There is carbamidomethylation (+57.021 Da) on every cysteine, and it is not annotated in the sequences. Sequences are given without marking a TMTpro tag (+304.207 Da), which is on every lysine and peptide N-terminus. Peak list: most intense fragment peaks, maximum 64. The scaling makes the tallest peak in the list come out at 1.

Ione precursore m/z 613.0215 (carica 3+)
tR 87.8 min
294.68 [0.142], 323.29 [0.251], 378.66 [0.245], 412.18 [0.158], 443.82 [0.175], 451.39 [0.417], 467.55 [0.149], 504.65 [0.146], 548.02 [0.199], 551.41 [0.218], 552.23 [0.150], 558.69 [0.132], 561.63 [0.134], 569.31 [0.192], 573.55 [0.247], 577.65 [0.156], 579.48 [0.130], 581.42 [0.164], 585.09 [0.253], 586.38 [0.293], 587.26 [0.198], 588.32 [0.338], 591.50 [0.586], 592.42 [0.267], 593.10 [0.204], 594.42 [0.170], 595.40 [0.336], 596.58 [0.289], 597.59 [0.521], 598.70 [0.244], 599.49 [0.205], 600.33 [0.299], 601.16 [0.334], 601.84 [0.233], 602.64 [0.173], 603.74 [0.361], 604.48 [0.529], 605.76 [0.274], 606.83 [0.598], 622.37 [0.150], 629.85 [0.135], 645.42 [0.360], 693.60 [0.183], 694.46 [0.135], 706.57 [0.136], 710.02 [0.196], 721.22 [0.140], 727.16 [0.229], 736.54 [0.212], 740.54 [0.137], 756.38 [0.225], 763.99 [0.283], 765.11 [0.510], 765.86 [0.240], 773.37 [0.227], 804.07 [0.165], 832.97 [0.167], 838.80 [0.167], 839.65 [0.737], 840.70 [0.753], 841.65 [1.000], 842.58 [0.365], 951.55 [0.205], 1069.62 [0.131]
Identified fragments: 451.39 y1, 588.32 y2, 645.42 y3, 773.37 y4, 443.82 y5 2+, 551.41 y7 2+, 622.37 b3, 736.54 b4, 412.18 b5 2+, 951.55 b6, 604.48 b3-H2O, 594.42 a3
Match: AFVNSQIQGHK
Match probability: 99%
Monoisotopic mass: 1836.0503 Da
Share of listed intensity explained: 18%
Cleavages seen: 8 of 10
Observed mass: 1836.043 Da
Stretches of unproven order: A1-V3

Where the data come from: The analysed material came from Homo sapiens. The sample: strain: HEK293A; material: cells; extract: streptavidin pulldown of biotinylated proteins; multiplexed conditions: Galphaq(Q209L)-TurboID, Galphaq(wild type)-TurboID, TurboID-CaaX control. Digestion of the proteins employed trypsin. MS/MS on Orbitrap Fusion, fragmentation by CID. Fragment tolerance: 0.5 m/z.